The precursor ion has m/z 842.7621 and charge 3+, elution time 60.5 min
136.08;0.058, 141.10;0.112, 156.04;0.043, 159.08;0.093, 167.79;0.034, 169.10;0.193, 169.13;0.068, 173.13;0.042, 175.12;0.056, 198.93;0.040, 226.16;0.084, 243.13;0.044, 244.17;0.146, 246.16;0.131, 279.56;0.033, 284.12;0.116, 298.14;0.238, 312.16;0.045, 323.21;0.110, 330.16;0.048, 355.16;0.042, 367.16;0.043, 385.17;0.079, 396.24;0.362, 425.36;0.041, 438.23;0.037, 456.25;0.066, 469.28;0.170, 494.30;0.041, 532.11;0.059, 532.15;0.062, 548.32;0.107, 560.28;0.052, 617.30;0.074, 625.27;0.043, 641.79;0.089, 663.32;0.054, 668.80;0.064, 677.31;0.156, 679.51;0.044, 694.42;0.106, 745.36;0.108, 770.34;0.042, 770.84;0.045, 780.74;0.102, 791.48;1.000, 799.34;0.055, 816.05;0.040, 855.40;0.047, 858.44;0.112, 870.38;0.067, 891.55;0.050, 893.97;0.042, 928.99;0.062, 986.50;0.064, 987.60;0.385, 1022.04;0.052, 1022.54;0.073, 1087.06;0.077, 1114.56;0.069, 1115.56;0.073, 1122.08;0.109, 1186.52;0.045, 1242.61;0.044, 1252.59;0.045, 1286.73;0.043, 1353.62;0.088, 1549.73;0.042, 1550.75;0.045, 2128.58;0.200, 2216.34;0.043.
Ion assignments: y2 +PK at 244.17, y4 +PQ at 469.28, y6 +PK at 694.42, y7 +P at 791.48, y7^2+ at 396.24, y9 +PV at 987.60, y9^2+ at 494.30, y12 +NNA at 1286.73, y17^2+ at 928.99, y19^2+ +SV at 1022.04, y21^2+ +AE at 1122.08, y22^3+ +P at 780.74, b3 +DAP at 284.12, b4 +A at 355.16, b15^2+ at 770.34, y2-H2O at 226.16, b13-H2O^2+ at 668.80, a2 at 159.08, internal-AP-CO at 141.10, internal-AP at 169.10, internal-PAE at 298.14, internal-PPK at 323.21, internal-PAES at 385.17, internal-PPKPQ at 548.32, immonium Y at 136.08, b15^2+ isotope at 770.84, y19^2+ isotope at 1022.54
Match: DAPAESVAYHAQNNAPVPPKPQPK
Certainty: probable
Monoisotopic mass: 2525.2663 Da | Precursor mass error: -0.7 ppm | Cleavages seen: 11 of 23 | Protein: Activity-dependent neuroprotector homeobox protein (Adnp, Q9Z103) | Position in protein: 572-595 | Species: Mus musculus | Observed mass: 2525.264 Da | Order not fixed by the main ion series: D1-A2, S6-V7, A8-Q12, N13-A15, P16-V17, P19-K20, P21-Q22, P23-K24

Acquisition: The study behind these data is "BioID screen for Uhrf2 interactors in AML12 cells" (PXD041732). The analysed material came from Mus musculus. Sample details: strain: AML12; material: hepatocyte cell line cells; genotype: doxycycline-inducible Uhrf2-BioID; treatment: doxycycline + MG-132; dose: doxycycline 10 ug/ml, MG-132 5 uM; medium: DMEM, 10% FBS, 1% penicillin/streptomycin, 50 uM biotin; extract: streptavidin pull-down of biotinylated proteins. Proteins were cut into peptides with trypsin. Data acquired on Q Exactive HF.